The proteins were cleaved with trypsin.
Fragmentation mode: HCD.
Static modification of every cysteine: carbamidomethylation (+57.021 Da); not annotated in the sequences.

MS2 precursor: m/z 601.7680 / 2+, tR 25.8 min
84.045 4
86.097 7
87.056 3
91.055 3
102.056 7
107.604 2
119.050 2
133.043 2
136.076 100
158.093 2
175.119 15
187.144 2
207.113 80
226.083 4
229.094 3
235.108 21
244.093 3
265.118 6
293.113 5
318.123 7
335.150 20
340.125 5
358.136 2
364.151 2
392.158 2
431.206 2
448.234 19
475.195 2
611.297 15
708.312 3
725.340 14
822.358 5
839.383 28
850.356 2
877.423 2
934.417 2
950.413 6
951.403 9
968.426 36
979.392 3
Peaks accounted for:
m/z 175.119: y1 +R
m/z 335.150: y2 +C
m/z 448.234: y3 +L
m/z 611.297: y4 +Y
m/z 725.340: y5 +N
m/z 839.383: y6 +N
m/z 968.426: y7 +E
m/z 235.108: b2 +AY
m/z 364.151: b3 +E
m/z 158.093: y1-NH3
m/z 318.123: y2-NH3
m/z 431.206: y3-NH3
m/z 708.312: y5-NH3
m/z 822.358: y6-NH3
m/z 950.413: y7-H2O
m/z 951.403: y7-NH3
m/z 207.113: a2
m/z 226.083: int(EN-H2O)
m/z 229.094: int(NN)
m/z 244.093: int(EN)
m/z 265.118: int(YE-CO)
m/z 293.113: int(YE)
m/z 340.125: int(ENN-H2O)
m/z 358.136: int(ENN)
m/z 392.158: int(NNY)
m/z 84.045: Imm-E-H2O
m/z 86.097: Imm-L/I
m/z 87.056: Imm-N
m/z 102.056: Imm-E
m/z 133.043: Imm-C(cam)
m/z 136.076: Imm-Y
Leading candidate: AYENNYLCR (prob. 0.50); or AYENNYICR (prob. 0.50)
The sequence fits with Ile and with Leu.
Observed mass: 1201.521 Da